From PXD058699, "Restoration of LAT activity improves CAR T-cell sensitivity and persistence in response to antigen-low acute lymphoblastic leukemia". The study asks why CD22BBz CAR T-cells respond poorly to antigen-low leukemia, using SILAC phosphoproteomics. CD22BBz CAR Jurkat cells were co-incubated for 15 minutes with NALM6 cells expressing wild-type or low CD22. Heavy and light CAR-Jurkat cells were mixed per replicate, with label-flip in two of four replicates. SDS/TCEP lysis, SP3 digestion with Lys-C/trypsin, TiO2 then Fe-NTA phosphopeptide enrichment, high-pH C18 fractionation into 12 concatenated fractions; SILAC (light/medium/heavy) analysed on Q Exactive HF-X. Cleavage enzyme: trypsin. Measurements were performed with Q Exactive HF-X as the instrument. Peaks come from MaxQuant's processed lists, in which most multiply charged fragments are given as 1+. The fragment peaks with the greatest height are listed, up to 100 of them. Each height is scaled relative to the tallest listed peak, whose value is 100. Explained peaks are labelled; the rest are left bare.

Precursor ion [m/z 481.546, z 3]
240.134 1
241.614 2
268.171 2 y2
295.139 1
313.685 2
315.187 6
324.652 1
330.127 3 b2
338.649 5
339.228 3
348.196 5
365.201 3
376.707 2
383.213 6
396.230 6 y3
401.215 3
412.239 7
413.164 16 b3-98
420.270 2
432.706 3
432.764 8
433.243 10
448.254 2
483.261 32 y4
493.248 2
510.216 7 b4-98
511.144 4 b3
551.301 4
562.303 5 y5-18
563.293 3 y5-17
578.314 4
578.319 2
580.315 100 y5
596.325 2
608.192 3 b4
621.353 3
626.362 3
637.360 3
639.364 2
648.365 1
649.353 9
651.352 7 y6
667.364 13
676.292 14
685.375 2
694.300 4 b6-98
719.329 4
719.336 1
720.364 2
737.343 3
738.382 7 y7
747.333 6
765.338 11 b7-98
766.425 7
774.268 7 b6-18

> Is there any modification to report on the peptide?
Yes. Modification list: phosphorylation on S1, a heavy SILAC label on R2, phosphorylation on T3 and a heavy SILAC label on R12.

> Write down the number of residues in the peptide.
Number of residues: 12.

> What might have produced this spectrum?
S(+79.97)R(+6.02)T(+79.97)PPSAPSQSR(+6.02)
Est. probability: 0.99

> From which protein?
Serine/arginine repetitive matrix protein 2 (SRRM2, Q9UQ35), residues 2407 to 2418.

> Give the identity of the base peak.
m/z 580.315 corresponds to y5, i.e. the last 5 residues (PSQSR), charge 1+.